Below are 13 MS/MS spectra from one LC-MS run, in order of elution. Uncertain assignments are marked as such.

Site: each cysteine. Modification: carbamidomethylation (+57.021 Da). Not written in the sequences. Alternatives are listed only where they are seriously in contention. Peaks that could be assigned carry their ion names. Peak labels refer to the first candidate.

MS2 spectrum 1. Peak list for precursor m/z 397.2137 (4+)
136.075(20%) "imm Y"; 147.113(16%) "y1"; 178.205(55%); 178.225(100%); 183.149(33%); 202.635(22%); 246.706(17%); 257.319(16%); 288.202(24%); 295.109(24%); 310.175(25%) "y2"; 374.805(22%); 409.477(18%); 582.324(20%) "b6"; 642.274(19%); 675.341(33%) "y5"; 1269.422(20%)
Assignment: KPIGADSK[GG]EVHYK 75%; alternatively K[GG]PIGADSKEVHYK 15%
The fragments leave the site open.

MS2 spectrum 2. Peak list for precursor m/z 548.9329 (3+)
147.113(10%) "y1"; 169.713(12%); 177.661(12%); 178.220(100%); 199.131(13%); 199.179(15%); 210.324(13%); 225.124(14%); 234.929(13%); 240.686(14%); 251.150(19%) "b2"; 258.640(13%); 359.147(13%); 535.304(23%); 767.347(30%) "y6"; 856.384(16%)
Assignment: HLQQEK[GG]ECLMSK 90%
Formula: C67H113N21O23S2
Precursor mass error: +0.6 ppm

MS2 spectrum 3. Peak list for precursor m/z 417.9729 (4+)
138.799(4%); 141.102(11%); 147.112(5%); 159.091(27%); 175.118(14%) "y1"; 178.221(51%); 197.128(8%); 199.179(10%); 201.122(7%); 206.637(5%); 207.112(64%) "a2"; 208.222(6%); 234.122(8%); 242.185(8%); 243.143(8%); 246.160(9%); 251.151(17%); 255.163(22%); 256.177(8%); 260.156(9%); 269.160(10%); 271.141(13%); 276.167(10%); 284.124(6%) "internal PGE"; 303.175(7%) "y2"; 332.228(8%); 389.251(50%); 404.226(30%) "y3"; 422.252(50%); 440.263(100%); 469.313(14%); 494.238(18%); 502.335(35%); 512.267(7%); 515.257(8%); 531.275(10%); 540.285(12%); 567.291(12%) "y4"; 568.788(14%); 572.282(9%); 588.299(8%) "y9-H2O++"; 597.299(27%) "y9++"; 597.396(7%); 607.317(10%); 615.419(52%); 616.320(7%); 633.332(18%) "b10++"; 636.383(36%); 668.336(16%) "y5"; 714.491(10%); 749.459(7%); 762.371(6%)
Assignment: SFLKPGEK[GG]TYTQR 60%; alternatively SFLK[GG]PGEKTYTQR 40%
The fragments leave the site open.

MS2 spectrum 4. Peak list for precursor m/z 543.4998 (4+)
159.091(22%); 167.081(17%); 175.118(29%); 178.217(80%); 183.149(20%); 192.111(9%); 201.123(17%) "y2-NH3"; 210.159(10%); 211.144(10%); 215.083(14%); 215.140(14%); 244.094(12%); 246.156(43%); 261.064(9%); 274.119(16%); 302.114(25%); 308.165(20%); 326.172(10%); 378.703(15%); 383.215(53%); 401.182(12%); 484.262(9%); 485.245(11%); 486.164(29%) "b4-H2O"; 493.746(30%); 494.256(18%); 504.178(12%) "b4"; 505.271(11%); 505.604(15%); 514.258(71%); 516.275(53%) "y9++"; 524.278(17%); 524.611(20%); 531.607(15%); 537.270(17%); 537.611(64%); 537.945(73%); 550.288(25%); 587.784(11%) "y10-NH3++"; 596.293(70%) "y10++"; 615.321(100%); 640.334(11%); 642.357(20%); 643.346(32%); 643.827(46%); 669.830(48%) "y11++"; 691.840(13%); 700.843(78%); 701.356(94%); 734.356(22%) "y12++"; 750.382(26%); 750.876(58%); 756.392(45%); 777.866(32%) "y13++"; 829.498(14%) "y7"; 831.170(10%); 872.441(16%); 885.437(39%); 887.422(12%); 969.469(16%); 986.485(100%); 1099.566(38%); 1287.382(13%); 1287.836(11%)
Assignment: EMQDLSEFCSDKPK[GG]SGAK 35%; alternatively EMQDLSEFCSDK[GG]PKSGAK 30%; alternatively EMQDLSEFCSDKPKSGAK[GG] 20%
The fragments leave the site open.

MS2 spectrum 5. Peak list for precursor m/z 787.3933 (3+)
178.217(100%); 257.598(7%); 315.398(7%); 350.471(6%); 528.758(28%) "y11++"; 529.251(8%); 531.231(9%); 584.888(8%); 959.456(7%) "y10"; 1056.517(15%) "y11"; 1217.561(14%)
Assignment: FTPVASK[GG]FSPGAPGGSGSQPNQK 60%

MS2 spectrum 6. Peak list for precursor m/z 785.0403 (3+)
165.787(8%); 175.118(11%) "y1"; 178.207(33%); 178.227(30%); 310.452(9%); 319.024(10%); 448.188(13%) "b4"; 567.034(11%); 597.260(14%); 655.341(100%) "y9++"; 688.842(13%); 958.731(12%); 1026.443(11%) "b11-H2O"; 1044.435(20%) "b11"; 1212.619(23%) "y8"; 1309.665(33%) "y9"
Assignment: ATQM[Oxidation]PEGGQGAPPMYQLYK[GG]R 60%

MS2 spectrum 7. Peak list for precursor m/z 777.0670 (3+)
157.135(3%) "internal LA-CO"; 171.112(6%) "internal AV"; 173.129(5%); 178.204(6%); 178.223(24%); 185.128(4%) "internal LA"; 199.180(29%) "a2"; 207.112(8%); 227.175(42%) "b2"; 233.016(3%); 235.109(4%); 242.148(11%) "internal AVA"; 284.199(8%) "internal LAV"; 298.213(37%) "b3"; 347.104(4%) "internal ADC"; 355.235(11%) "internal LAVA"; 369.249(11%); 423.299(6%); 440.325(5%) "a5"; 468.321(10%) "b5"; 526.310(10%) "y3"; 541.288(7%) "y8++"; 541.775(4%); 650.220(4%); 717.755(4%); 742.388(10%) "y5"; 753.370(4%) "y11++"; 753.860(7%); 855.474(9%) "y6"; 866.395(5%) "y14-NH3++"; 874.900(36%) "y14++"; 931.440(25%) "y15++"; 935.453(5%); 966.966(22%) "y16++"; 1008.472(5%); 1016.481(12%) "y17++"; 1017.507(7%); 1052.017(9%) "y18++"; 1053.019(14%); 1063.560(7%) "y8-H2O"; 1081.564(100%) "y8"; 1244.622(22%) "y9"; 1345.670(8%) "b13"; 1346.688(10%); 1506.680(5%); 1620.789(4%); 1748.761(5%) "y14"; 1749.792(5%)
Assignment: LLAVAIGADCTYPELTDK[GG]HK 95%
Formula: C102H165N27O33S
Precursor mass error: +0.3 ppm

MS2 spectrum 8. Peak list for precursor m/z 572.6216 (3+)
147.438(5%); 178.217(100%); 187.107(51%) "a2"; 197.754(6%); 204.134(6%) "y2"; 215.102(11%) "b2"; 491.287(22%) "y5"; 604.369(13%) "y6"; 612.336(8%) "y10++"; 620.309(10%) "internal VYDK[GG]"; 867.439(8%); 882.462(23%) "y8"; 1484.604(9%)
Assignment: DVYDK[GG]VDYLSSLGK 90%
Formula: C76H118N18O27
Precursor mass error: +0.9 ppm

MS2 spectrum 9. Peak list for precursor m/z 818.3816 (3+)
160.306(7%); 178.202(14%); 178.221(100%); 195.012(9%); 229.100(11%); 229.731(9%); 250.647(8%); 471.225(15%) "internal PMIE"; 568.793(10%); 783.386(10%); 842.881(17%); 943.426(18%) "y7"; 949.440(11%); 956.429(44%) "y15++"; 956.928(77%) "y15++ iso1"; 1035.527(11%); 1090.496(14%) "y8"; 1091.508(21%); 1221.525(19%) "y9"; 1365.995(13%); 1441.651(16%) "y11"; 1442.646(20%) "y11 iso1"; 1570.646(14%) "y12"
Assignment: EK[GG]AVPMIEGYMFEEHEMIR 90%
Formula: C107H165N27O33S3
Precursor mass error: +0.2 ppm

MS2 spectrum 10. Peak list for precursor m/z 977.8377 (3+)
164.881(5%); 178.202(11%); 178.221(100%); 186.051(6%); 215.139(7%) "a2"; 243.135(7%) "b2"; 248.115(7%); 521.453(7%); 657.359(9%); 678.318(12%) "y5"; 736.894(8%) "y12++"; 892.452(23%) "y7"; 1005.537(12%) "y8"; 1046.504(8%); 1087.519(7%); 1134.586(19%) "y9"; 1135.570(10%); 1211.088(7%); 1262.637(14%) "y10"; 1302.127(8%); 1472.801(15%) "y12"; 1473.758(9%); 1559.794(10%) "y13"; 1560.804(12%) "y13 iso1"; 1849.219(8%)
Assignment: IEQDTDTK[GG]ITISPLQELTLYNPER 90%
Formula: C127H207N33O46
Precursor mass error: +1.4 ppm

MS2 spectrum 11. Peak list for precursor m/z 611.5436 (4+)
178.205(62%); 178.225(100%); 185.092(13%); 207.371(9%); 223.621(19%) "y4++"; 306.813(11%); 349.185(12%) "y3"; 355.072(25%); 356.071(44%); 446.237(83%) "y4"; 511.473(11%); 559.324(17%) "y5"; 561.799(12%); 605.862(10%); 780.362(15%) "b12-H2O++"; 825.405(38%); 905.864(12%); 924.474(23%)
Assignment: EHLLK[GG]NFDFDFGFCIPSSR 60%

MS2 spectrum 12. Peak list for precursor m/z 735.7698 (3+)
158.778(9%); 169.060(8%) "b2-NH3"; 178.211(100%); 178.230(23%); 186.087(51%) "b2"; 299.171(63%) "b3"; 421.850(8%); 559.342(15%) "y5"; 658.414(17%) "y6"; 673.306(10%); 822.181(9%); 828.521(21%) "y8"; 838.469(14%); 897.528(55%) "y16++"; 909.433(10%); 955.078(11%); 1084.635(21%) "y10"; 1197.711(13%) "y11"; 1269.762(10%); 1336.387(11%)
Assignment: GQLLPVSK[GG]ALQQGLVGLELK 90%
Formula: C99H173N27O29
Precursor mass error: -0.8 ppm

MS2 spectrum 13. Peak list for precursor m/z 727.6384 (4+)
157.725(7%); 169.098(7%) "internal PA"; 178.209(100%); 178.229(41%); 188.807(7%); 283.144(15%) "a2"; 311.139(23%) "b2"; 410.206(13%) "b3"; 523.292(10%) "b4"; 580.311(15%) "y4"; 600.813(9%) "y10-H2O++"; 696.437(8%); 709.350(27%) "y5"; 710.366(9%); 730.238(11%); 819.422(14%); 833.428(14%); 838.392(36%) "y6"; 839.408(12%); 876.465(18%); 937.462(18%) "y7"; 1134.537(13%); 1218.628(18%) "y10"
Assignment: YFVLYKPPPK[GG]DNIPALVEEYLER 50%; alternatively YFVLYK[GG]PPPKDNIPALVEEYLER 40%
The fragments leave the site open.

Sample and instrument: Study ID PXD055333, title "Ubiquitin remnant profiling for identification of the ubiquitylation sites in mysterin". Organism: Homo sapiens. Sample details: strain: HEK293T; material: cells; genotype: mysterin RING finger mutant (H4014N) overexpression; extract: K-ε-GG ubiquitin remnant peptide enrichment. Enzyme: trypsin. Fragmentation: HCD; instrument: Orbitrap Fusion Lumos.